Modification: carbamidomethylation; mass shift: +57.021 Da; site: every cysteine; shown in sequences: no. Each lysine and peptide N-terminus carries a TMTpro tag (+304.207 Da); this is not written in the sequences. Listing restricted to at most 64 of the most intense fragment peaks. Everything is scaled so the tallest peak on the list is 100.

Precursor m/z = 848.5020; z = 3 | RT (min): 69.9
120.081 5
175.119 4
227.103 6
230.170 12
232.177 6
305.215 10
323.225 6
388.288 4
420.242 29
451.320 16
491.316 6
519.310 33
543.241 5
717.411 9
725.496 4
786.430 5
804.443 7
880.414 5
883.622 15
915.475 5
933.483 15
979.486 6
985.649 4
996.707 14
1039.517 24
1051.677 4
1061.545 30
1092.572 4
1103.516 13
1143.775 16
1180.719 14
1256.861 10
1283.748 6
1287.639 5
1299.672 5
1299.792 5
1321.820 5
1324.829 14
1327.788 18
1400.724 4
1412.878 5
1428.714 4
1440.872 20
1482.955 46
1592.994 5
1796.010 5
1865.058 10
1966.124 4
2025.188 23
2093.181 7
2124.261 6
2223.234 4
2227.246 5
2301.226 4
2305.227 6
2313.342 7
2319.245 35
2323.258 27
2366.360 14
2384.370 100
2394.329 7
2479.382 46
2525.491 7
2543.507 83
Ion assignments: 120.081: Imm-F | 305.215: whole tag | 420.242: b1+ | 451.320: y1+ | 491.316: a2+ | 519.310: b2+ | 543.241: int. PTSEQ | 717.411: b4+ | 786.430: b5-H2O+ | 804.443: b5+ | 883.622: y2+ | 915.475: b6-H2O+ | 933.483: b6+ | 996.707: y3+ | 1061.545: b7+ | 1143.775: y4+ | 1256.861: y5+ | 1287.639: b9+ | 1400.724: b10+ | 1482.955: y7+ | 1592.994: y8-H2O+ | 2025.188: y12+ | 2093.181: b13+ | 2124.261: y13+ | 2543.507: prec+
Call: DVPTSEQPELFLKK
Assignment confidence: confident, 99%
Modified residues: only the fixed ones
Elemental formula: C98[13C]21H194N20[15N]6O33
Calculated mass: 2542.4828 Da
Mass error: +0.5 ppm
Explained intensity: 46%
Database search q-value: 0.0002
Protein match: Serine/threonine-protein phosphatase 2A 56 kDa regulatory subunit (Ppp2r5e, A0ABK0LBC2)
Residues: 53-66
Observed mass: 2542.484 Da
Order taken from the database: P3-T4, P8-E9
Likely also present: SNKLEFLPEEIGQM[+15.9949]QR, 3+, precursor 848.46. Ions: 175.119: y1+ | 1051.677: b4+ | 1103.516: y9+ | 1180.719: b5+ | 1327.788: b6+ | 1440.872: b7+ | 1796.010: b10+ | 1966.124: b12+

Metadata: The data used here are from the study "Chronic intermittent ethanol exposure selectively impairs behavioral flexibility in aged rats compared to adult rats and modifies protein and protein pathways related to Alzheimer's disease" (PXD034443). Organism: Rattus norvegicus. Experimental condition: material: hippocampus; time: aged (70 weeks old at start); tmt mix: ethanol gavage and water gavage rats; fraction: 4. The enzyme used for digestion was trypsin. Analysis was carried out on Q Exactive HF.